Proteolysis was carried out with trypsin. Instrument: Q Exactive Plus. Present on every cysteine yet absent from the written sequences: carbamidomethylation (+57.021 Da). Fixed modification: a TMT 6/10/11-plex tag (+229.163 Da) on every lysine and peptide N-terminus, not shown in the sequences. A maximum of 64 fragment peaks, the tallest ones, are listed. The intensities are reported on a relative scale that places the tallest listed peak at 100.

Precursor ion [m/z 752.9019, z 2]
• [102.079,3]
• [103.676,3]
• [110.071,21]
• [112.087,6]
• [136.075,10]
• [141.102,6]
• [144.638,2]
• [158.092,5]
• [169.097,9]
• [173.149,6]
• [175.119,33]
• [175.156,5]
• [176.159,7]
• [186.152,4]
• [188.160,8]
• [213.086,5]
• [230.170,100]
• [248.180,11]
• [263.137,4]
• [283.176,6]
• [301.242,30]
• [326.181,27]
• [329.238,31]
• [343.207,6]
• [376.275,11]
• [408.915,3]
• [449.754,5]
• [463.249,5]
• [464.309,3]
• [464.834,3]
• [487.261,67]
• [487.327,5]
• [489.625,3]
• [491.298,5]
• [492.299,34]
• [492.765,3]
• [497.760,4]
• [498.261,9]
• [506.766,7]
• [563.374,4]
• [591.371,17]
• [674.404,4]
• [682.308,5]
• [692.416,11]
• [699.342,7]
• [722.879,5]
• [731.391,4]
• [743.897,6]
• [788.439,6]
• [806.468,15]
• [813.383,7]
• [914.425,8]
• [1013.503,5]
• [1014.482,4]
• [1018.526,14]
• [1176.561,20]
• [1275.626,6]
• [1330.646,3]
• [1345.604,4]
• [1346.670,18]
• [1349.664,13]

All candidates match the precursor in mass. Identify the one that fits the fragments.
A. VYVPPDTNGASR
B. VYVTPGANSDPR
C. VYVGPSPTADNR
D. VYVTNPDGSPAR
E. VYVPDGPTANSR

Selected: D, VYVTNPDGSPAR. b and y ions matched to peaks: 7 for A, 9 for B, 7 for C, 14 for D and 7 for E.

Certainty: high, 99%
Marked peaks:
112.087 imm R-17
136.075 imm Y
141.102 int. PA-28
158.092 y1-17
169.097 int. PA
175.119 y1
213.086 int. PD
230.170 tag ion
263.137 int. YV
301.242 a1
326.181 y3-17
329.238 b1
343.207 y3
464.309 a2
487.261 y5
492.299 b2
563.374 a3
591.371 b3
674.404 b4-18
682.308 y7-17
692.416 b4
699.342 y7
743.897 prec-18^2+
788.439 b5-18
806.468 b5
813.383 y8
914.425 y9
1013.503 y10
1018.526 b7
1176.561 y11